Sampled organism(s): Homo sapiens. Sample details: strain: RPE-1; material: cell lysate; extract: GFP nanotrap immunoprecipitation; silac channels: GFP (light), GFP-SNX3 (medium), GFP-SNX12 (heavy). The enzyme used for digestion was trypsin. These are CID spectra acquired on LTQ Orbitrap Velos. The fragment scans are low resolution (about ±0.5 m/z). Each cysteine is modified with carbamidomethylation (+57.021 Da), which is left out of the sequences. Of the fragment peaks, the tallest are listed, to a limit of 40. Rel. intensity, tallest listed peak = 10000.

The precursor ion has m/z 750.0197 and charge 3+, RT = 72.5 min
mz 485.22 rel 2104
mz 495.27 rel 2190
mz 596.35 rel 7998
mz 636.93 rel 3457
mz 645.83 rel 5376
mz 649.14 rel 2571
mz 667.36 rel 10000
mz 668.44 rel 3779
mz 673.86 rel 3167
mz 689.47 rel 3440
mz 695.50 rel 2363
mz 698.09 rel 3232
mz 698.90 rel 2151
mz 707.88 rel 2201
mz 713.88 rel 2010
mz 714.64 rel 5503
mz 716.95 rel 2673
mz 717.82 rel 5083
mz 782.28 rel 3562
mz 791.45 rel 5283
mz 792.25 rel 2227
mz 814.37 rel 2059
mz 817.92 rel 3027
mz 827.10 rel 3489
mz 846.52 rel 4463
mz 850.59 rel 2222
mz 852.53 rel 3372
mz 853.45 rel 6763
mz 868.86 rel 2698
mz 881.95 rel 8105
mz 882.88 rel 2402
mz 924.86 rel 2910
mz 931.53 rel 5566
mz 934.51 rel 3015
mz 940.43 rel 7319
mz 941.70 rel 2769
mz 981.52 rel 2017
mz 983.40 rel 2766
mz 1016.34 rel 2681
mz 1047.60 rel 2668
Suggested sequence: TGSTSSK[+8.0142]EDDYESDAATIVQK[+8.0142] - strong
Modified residues: a heavy SILAC label on K7 and a heavy SILAC label on K21; Elemental formula: C79[13C]12H146N20[15N]4O41; Error: +0.5 ppm; Cleavages seen: 8 of 20; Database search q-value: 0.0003; Organism: Homo sapiens; Neutral mass: 2247.037 Da
Fragment assignments:
y4 495.27
y5 596.35
y6 667.36
y6 13C 668.44
b13++ 698.09
b15++ 791.45
b16++ 827.10
y8 853.45
b18-H2O++ 924.86
y9 940.43
b19++ 983.40
b10 1016.34
b20++ 1047.60